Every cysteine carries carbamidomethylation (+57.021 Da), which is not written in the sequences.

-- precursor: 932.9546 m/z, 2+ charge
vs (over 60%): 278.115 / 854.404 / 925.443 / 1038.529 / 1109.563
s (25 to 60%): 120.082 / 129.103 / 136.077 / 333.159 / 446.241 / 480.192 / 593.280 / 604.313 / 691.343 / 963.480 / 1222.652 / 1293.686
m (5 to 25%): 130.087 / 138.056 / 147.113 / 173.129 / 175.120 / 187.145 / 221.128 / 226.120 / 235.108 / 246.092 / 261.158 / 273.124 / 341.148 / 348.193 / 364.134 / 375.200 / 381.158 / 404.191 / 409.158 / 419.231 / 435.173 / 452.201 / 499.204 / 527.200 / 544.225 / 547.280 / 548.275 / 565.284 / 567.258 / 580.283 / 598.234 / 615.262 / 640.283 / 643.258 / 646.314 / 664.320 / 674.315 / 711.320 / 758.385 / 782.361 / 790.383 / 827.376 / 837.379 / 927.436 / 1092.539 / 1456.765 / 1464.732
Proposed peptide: YGGMYALALAYSGTANNK
Conf.: almost certain
PTMs: none
Monoisotopic mass: 1863.8825 Da
Order not fixed by the main ion series: Y1-G3
Ion assignments:
129.10 → y1-H2O
130.09 → y1-NH3
136.08 → imm Y
147.11 → y1
235.11 → int. YA
246.09 → int. GGM
261.16 → y2
278.12 → b3
348.19 → int. YAL
375.20 → y3
409.16 → b4
419.23 → int. YALA
446.24 → y4
547.28 → y5
604.31 → y6
615.26 → a6
643.26 → b6
674.32 → y7-NH3
691.34 → y7
827.38 → b8
837.38 → y8-NH3
854.40 → y8
925.44 → y9
1038.53 → y10
1092.54 → y11-NH3
1109.56 → y11
1222.65 → y12
1293.69 → y13
1456.77 → y14

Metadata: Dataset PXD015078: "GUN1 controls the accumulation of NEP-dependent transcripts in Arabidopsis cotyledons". Sampled organism(s): Arabidopsis thaliana. Sample conditions: strain: Col-0; genotype: wild type; material: seedlings (cotyledons); treatment: lincomycin; time: 6 days after sowing; extract: soluble protein fraction. The proteins underwent trypsin digestion. Data were collected on Q Exactive.